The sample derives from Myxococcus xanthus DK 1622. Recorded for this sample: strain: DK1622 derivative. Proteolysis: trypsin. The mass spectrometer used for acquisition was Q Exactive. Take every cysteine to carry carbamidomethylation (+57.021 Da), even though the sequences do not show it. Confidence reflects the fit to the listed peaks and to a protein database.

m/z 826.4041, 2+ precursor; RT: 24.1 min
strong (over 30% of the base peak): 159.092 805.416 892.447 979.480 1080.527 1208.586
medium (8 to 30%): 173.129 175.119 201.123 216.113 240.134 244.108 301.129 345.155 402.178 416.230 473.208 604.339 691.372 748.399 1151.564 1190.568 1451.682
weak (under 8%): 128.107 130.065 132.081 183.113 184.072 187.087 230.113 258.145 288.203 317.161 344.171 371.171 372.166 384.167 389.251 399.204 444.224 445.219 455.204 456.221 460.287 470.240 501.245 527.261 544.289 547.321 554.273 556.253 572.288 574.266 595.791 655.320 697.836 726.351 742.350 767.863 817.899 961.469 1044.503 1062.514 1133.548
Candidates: {"VTGWGATSSGGSGSATLR": 0.99}
Modifications: none
Precursor error: -1.5 ppm
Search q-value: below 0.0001
Precursor neutral mass: 1650.794 Da
Assignments: 175.119 -> y1; 288.203 -> y2; 389.251 -> y3; 460.287 -> y4; 547.321 -> y5; 604.339 -> y6; 691.372 -> y7; 748.399 -> y8; 805.416 -> y9; 892.447 -> y10; 979.480 -> y11; 1080.527 -> y12; 1151.564 -> y13; 1208.586 -> y14; 697.836 -> y15(2+); 1451.682 -> y16; 726.351 -> y16(2+); 201.123 -> b2; 258.145 -> b3; 444.224 -> b4; 501.245 -> b5; 572.288 -> b6; 961.469 -> y11-H2O; 1062.514 -> y12-H2O; 1133.548 -> y13-H2O; 1190.568 -> y14-H2O; 595.791 -> y14-H2O(2+); 767.863 -> y17-H2O(2+); 183.113 -> b2-H2O; 240.134 -> b3-H2O; 554.273 -> b6-H2O; 655.320 -> b7-H2O; 742.350 -> b8-H2O; 173.129 -> a2; 416.230 -> a4; 544.289 -> a6; 817.899 -> prec-NH3(2+); 216.113 -> int(GW-CO); 230.113 -> int(GAT); 244.108 -> int(GW); 301.129 -> int(GWG); 345.155 -> int(TGW); 372.166 -> int(GWGA); 402.178 -> int(TGWG); 159.092 -> W immonium